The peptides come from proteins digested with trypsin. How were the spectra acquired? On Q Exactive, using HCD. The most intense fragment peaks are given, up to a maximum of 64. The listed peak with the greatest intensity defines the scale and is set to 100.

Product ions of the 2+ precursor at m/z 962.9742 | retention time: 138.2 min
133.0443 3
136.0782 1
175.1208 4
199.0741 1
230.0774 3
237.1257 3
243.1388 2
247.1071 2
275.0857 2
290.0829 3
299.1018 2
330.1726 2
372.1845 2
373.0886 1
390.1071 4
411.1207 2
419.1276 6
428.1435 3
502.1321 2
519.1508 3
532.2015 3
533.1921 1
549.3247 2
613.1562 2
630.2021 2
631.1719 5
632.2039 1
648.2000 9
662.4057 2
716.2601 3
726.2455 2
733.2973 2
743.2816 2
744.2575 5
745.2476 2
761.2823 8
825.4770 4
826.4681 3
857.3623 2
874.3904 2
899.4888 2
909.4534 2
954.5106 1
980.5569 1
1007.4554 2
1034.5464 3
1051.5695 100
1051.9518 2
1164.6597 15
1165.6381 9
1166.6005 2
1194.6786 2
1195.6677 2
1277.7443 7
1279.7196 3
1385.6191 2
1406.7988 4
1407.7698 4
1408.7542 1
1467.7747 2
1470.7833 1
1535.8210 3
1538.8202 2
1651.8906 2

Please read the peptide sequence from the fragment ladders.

Precursor m/z = 962.9742, charge = 2+, neutral mass = 1923.934 Da.

y ladder, starting at 19.018 for water plus a proton, read from the C-terminus:
y1 175.1208: +156.1030 = R
y 549.3247: +374.2039 = a gap (residues unknown)
y 662.4057: +113.0810 = L/I
y 825.4770: +163.0713 = Y
y 954.5106: +129.0336 = E
y 1051.5695: +97.0589 = P
y 1164.6597: +113.0902 = L/I
y 1277.7443: +113.0846 = L/I
y 1406.7988: +129.0545 = E
Gap between the last y ion and the whole peptide (MH+): 518.14 = a gap (residues unknown)

b ions in order from the N-terminus, measured from a proton (1.007):
b2 230.0774: +229.0701 = possibly D + N (order not shown)
b3 390.1071: +160.0297 = C(+57.02)
b4 519.1508: +129.0437 = E
b5 648.2000: +129.0492 = E
b6 761.2823: +113.0823 = L/I

Reading, N- to C-terminus: <229.0701>C(+57.02)EELLPEYL<374.2039>R (unresolved stretches are given as masses). Each L may be isoleucine.

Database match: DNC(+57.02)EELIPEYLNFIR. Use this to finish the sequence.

DN weighs 229.070, for the gap of 229.0701.
NFI weighs 374.195, for the gap of 374.2039.
Total: 1923.904 Da calculated, 1923.934 Da from the precursor.

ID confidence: 99%
Ion assignments: y1+ (175.1208), y4+ (549.3247), y5+ (662.4057), y6+ (825.4770), y7+ (954.5106), y8+ (1051.5695), y9+ (1164.6597), y10+ (1277.7443), y11+ (1406.7988), y12+ (1535.8210), b2+ (230.0774), b3+ (390.1071), b4+ (519.1508), b5+ (648.2000), b6+ (761.2823), y8-NH3+ (1034.5464), b3-NH3+ (373.0886), b4-NH3+ (502.1321), b5-NH3+ (631.1719), b6-H2O+ (743.2816), b6-NH3+ (744.2575), internal EL (243.1388), internal NC(+57.02) (275.0857), internal C(+57.02)E (290.0829), internal C(+57.02)EE (419.1276), C(cam) immonium (133.0443), Y immonium (136.0782)